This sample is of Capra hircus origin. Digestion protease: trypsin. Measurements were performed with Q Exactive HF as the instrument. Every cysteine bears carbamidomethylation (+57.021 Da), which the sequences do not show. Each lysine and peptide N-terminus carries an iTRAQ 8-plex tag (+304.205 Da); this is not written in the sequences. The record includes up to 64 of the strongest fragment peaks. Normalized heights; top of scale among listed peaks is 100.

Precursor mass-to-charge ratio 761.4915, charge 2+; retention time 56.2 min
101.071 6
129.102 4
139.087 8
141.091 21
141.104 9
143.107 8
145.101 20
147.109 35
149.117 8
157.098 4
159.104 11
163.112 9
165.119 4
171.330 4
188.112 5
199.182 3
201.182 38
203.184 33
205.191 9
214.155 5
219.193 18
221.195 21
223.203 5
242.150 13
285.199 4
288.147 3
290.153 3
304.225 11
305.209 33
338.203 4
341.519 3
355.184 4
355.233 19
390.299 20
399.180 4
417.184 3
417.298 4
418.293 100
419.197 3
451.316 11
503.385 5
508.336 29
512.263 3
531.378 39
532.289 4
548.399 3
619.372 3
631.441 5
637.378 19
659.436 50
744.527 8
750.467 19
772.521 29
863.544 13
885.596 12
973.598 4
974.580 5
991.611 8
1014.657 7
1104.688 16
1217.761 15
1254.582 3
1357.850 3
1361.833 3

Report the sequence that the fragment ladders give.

The precursor is at m/z 761.4915, its charge is 2+, and its neutral mass is 1520.968 Da.

y-ion ladder, read starting at the C-terminus, from H2O plus a proton (19.018):
y1 451.316: +432.298 = K(+304.21)
y2 508.336: +57.020 = G
y3 637.378: +129.042 = E
y4 750.467: +113.089 = L/I
y5 863.544: +113.077 = L/I
y6 991.611: +128.067 = Q
y7 1104.688: +113.077 = L/I
From: last y ion; to: whole peptide (MH+); difference: 417.29 = L/I with the terminal +304.21

b ladder, read from the N-terminal end, beginning with a proton (1.007):
b1 418.293: +417.286 = L/I with the terminal +304.21
b2 531.378: +113.085 = L/I
b3 659.436: +128.058 = Q
b4 772.521: +113.085 = L/I
b5 885.596: +113.075 = L/I
b6 1014.657: +129.061 = E
Spacing between the final b ion and MH+ minus water: 489.31 = a gap that may be G + K(+304.21) (this step gives no order)

The peptide IIQLIEGK is the match, with a theoretical mass of 1520.975 Da. Note that the steps do not separate L from I.

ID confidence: 0.99
Marked peaks: 101.071 imm. Q, 214.155 internal IQ-CO, 242.150 internal IQ, 305.209 cleaved tag, 355.233 internal IQL, 390.299 a1, 418.293 b1, 451.316 y1, 503.385 a2, 508.336 y2, 531.378 b2, 619.372 y3-H2O, 631.441 a3, 637.378 y3, 659.436 b3, 744.527 a4, 750.467 y4, 772.521 b4, 863.544 y5, 885.596 b5, 973.598 y6-H2O, 974.580 y6-NH3, 991.611 y6, 1014.657 b6, 1104.688 y7